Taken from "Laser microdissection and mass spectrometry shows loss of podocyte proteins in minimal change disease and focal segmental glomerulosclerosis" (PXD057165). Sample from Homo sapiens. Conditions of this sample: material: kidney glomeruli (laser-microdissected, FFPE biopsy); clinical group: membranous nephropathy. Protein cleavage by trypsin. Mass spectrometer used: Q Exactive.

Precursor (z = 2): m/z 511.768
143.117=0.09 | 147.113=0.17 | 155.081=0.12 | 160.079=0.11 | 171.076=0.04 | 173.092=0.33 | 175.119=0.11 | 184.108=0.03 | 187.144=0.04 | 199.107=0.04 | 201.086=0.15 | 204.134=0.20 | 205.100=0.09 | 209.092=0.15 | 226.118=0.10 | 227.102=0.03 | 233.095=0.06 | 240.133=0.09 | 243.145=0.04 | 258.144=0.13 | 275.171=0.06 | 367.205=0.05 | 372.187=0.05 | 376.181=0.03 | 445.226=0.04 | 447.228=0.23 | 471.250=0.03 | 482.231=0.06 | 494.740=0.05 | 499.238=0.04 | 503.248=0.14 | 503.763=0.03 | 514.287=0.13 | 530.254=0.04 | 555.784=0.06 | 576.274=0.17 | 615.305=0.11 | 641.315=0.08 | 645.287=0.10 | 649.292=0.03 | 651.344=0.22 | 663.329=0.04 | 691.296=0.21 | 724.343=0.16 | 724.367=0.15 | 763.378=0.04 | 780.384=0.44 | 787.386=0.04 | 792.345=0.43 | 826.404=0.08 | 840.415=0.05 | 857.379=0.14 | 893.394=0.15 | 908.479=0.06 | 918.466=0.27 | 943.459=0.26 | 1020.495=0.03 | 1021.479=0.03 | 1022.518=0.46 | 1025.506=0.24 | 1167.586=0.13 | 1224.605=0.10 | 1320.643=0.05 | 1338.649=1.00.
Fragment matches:
147.113 y(1) +K
275.171 y(2) +Q
651.344 y(5) +YNV
780.384 y(6) +E
908.479 y(7) +K
243.145 b(2) +NK
372.187 b(3) +E
649.292 b(5) +YN
258.144 y(2)-NH3
471.250 y(4)-NH3
226.118 b(2)-NH3
503.248 prec-NH3++
1022.518 prec
Call: NKEYNVQK - very high
Elemental formula: C44H71N13O15
Theoretical neutral mass: 1021.5193 Da
Explained intensity: 23%
Backbone bonds with an ion: 6 of 7
From protein: Solute carrier organic anion transporter family member 2A1 (SLCO2A1, Q92959)
Location: 631-638
Species: Homo sapiens
Neutral mass: 1021.521 Da
Order not shown by the fragments: Y4-N5